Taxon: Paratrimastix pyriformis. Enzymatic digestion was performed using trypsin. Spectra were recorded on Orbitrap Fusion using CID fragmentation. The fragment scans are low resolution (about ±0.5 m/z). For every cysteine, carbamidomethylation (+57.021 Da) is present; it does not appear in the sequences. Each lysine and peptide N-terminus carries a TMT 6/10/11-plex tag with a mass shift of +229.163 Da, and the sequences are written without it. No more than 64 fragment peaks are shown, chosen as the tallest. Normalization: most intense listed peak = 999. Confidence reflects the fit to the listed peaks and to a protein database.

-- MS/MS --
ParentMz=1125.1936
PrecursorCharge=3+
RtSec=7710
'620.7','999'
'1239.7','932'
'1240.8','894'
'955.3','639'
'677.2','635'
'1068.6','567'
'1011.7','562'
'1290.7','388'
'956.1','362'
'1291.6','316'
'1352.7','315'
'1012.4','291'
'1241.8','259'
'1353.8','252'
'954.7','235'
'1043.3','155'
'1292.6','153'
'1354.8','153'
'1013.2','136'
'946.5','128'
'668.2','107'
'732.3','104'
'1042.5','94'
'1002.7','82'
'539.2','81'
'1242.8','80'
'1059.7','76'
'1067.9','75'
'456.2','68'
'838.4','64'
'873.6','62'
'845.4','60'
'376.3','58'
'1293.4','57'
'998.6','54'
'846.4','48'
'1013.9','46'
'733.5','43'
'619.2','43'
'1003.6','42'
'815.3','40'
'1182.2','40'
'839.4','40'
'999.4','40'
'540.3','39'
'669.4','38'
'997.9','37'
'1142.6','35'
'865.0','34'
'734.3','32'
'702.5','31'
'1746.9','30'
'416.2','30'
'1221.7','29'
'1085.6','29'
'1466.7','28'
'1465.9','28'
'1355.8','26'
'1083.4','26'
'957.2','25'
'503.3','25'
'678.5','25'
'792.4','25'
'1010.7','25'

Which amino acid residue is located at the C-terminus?
Lysine (K).

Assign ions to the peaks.
376.3	y1
539.2	y2
668.2	y3
838.4	y5
998.6	y6
1085.6	y7
1142.6	y8
1239.7	y9
620.7	y9(2+)
1352.7	y10
677.2	y10(2+)
1465.9	y11
815.3	y12(2+)
1042.5	y16(2+)
416.2	b2
503.3	b3
792.4	b5
1012.4	b7
1290.7	b9
873.6	b13(2+)
955.3	b14(2+)
1011.7	b15(2+)
1221.7	y9-H2O
1002.7	b15-H2O(2+)
540.3	y2 M+1
669.4	y3 M+1
839.4	y5 M+1
999.4	y6 M+1
1240.8	y9 M+1
1466.7	y11 M+1

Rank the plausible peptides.
SVSCEGYDYPDDQYILPGSCGLEYK, confident, 99%

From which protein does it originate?
Store-operated calcium entry-associated regulatory factor (PAPYR_746, A0ABQ8UUC9), residues 111 to 135.

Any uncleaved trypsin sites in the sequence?
Zero missed sites.

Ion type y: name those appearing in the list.
y1, y2, y3, y5, y6, y7, y8, y9, y10, y11, y12 and y16.